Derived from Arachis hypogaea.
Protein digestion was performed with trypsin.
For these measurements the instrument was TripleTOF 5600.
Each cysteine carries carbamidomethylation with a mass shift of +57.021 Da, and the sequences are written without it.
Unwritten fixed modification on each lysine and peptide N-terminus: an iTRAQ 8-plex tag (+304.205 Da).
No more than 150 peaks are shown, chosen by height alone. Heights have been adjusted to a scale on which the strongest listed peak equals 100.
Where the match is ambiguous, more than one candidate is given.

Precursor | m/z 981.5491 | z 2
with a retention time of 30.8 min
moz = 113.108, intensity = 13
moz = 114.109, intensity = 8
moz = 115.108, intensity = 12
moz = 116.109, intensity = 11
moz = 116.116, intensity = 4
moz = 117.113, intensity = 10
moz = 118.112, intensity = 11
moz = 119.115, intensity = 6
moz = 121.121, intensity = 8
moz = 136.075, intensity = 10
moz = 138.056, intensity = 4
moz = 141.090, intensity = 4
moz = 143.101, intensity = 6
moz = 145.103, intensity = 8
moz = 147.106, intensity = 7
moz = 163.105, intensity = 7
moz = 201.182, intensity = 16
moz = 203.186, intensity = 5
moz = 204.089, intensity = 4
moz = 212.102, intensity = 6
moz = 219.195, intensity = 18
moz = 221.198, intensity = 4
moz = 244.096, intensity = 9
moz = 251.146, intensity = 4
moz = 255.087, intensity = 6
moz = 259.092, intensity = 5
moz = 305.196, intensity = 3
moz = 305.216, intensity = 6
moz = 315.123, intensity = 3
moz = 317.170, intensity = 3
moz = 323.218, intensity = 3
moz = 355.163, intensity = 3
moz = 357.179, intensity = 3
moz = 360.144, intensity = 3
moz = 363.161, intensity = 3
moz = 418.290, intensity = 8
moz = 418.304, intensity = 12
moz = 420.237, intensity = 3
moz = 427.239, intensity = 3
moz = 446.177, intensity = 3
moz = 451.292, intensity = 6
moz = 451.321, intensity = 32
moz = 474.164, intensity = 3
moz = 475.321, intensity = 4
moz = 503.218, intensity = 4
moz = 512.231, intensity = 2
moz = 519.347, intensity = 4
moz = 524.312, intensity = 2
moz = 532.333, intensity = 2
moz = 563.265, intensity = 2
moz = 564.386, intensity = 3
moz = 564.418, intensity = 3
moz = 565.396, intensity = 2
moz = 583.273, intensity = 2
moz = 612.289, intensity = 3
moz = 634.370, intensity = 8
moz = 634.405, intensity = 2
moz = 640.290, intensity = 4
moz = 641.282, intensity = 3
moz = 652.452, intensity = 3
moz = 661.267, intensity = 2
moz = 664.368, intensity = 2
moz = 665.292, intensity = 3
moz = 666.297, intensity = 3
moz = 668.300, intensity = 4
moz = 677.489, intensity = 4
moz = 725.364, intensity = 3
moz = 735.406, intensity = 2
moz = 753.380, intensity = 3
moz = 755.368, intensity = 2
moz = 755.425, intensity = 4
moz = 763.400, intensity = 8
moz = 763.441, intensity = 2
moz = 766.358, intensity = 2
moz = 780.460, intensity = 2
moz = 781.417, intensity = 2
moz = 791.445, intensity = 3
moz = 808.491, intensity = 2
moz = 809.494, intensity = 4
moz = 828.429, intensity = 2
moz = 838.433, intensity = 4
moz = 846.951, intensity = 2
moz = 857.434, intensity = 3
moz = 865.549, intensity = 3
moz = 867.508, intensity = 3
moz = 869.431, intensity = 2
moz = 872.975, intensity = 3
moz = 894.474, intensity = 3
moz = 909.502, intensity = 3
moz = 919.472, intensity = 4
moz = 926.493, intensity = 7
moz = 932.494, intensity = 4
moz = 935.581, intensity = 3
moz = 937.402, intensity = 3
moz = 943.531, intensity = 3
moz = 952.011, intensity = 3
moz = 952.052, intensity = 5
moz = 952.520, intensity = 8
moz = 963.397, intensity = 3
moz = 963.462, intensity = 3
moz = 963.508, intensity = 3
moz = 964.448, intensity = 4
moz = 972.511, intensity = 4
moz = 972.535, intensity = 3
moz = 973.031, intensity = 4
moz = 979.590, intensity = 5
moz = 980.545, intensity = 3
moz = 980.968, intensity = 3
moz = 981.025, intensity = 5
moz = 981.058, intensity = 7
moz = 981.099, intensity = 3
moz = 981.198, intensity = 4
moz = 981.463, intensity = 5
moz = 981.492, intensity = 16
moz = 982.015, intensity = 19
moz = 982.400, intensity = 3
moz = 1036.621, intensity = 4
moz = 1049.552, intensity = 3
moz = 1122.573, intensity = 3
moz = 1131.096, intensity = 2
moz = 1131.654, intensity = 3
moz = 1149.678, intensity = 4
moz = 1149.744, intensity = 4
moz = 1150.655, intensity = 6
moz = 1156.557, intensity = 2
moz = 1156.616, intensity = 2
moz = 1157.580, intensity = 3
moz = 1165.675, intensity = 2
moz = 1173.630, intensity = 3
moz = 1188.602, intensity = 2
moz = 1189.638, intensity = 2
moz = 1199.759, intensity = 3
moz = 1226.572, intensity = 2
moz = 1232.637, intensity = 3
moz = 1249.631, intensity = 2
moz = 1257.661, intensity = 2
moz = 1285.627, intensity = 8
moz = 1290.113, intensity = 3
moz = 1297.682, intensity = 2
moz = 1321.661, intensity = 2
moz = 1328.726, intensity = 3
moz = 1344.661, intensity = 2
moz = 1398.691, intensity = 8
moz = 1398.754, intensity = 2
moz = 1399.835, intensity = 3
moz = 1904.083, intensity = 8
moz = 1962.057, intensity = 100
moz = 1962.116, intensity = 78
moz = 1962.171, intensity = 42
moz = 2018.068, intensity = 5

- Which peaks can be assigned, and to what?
  113.108 → reporter
114.109 → reporter
115.108 → reporter
116.109 → reporter
116.116 → reporter
117.113 → reporter
118.112 → reporter
119.115 → reporter
121.121 → reporter
136.075 → immonium Y
305.216 → whole tag
418.290 → b_1
451.321 → y_1
519.347 → b_2
634.370 → b_3
677.489 → y_3
763.400 → b_4
926.493 → b_5
935.581 → y_5
972.535 → precursor-H2O²⁺
973.031 → precursor-H2O²⁺ iso1
1036.621 → y_6
1156.557 → b_7
1285.627 → b_8
1328.726 → y_8
1398.691 → b_9

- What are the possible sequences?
  LTDEYTEELLK
Estimated probability: 99%
Lower-ranked matches: n/a

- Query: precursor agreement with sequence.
  Since the calculated m/z is 981.5482, the error works out to +0.9 ppm.